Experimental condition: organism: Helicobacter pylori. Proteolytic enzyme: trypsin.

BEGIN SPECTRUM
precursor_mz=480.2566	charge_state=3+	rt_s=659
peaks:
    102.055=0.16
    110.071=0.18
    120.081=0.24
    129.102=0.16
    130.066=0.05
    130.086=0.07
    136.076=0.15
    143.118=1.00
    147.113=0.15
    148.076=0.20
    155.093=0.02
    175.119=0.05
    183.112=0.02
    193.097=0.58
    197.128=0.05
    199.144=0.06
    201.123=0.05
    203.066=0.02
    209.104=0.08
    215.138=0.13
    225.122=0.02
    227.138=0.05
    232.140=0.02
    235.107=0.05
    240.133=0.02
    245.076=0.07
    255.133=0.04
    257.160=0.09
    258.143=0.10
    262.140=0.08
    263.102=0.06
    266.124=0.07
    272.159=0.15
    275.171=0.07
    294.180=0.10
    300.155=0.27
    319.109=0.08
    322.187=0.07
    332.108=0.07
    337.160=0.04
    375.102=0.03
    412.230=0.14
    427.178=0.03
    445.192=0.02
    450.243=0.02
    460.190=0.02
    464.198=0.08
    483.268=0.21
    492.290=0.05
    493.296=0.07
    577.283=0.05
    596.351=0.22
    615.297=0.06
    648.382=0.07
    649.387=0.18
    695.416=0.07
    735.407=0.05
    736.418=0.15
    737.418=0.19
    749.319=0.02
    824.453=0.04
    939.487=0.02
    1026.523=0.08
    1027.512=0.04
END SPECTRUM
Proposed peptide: (cam)-IELSDEVLAHQK
P(correct): 65%
Alternatives: IE(cam)LSDEVLAHQK, probability 10%
Neutral mass: 1437.748 Da
Identified fragments, taking the likeliest candidate: a1 143.118 | b2 300.155 | y5 596.351 | y4 483.268 | H immonium 110.071 | y1-H2O 129.102 | E immonium 102.055 | a2 272.159 | y1 147.113 | y3 412.230 | y2-NH3 258.143 | y2-H2O 257.160 | internal-AH 209.104 | y9 1026.523 | internal-LAH 322.187 | internal-HQ 266.124 | y1-NH3 130.086 | internal-SDE 332.108 | y2 275.171 | internal-DE 245.076 | y6 695.416 | b5 615.297 | internal-LS 201.123 | y7 824.453 | internal-AHQ 337.160 | y8 939.487 | internal-LAHQ 450.243 | internal-ELSD 445.192 | internal-SD 203.066 | internal-LS-H2O 183.112